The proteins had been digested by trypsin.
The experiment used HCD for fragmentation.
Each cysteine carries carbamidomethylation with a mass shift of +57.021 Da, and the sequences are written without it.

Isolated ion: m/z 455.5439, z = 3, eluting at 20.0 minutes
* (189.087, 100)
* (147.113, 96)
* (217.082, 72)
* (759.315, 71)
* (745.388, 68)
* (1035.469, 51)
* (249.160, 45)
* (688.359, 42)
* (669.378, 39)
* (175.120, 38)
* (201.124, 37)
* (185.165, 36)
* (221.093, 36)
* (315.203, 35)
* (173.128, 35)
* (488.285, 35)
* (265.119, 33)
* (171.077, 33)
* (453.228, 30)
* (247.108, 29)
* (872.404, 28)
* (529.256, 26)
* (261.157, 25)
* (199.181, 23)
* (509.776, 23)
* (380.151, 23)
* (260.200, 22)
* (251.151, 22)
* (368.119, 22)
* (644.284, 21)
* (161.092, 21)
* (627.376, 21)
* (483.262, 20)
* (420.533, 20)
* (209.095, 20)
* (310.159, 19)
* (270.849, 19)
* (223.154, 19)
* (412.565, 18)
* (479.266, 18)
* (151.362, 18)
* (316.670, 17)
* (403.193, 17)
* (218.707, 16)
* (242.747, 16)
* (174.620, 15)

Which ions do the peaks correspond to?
{"y1 +K": 147.113, "y2 +N": 261.157, "y4 +HM": 529.256, "y5 +D": 644.284, "y6 +D": 759.315, "y7 +I": 872.404, "y8 +Y": 1035.469, "b2 +IS": 201.124, "a2": 173.128, "internal-DDH": 368.119}

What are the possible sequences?
ISEYIDDHMNK
How sure: high, 99%

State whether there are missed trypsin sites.
None present.

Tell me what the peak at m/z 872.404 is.
m/z 872.404, ion y7, the last 7 residues (IDDHMNK), charge 1+.